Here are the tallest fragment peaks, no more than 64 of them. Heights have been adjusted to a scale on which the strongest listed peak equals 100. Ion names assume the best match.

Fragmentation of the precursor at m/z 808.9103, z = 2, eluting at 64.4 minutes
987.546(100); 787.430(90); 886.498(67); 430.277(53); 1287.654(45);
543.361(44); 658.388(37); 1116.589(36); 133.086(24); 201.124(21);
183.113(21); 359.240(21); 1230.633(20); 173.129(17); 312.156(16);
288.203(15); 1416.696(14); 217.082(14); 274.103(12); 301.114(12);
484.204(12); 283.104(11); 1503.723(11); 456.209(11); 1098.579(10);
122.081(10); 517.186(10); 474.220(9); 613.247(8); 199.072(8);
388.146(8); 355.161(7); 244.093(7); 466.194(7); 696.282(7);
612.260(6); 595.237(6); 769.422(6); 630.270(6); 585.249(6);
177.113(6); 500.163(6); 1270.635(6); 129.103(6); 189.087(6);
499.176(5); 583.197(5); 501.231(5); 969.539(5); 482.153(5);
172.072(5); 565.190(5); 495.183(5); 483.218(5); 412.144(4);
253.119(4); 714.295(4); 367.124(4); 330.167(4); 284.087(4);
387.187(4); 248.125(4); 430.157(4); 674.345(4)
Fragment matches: {"y2": 288.20, "y3": 359.24, "y4": 430.28, "y5": 543.36, "y6": 658.39, "y7": 787.43, "y8": 886.50, "y9": 987.55, "y10": 1116.59, "y11": 1230.63, "y12": 1287.65, "y13": 1416.70, "y14": 1503.72, "b2": 201.12, "b3": 330.17, "b4": 387.19, "b5": 501.23, "b6": 630.27, "y7-H2O": 769.42, "y9-H2O": 969.54, "y10-H2O": 1098.58, "y12-NH3": 1270.64, "b2-H2O": 183.11, "b3-H2O": 312.16, "b5-H2O": 483.22, "b5-NH3": 484.20, "b6-H2O": 612.26, "b6-NH3": 613.25, "b7-NH3": 714.30, "a2": 173.13, "GN internal": 172.07, "SE-CO internal": 189.09, "SE-H2O internal": 199.07, "SE internal": 217.08, "NE internal": 244.09, "SEG internal": 274.10, "EGN-H2O internal": 283.10, "EGN internal": 301.11, "SEGN internal": 388.15, "EGNE internal": 430.16}
Peptide: ISEGNETVEDIAARL - 0.99
Calculated mass: 1615.8053 Da; Error: +0.4 ppm; Bond coverage: 13 of 14; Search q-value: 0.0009; Residues whose order the peaks leave open: R14-L15

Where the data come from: The biological material was derived from Homo sapiens. Sample details: material: EBV-transformed B cell line, HLA-DQ peptidome. Note that the peptides were measured with no protease digestion. The peptide ions were fragmented by HCD; the mass spectrometer was Q Exactive.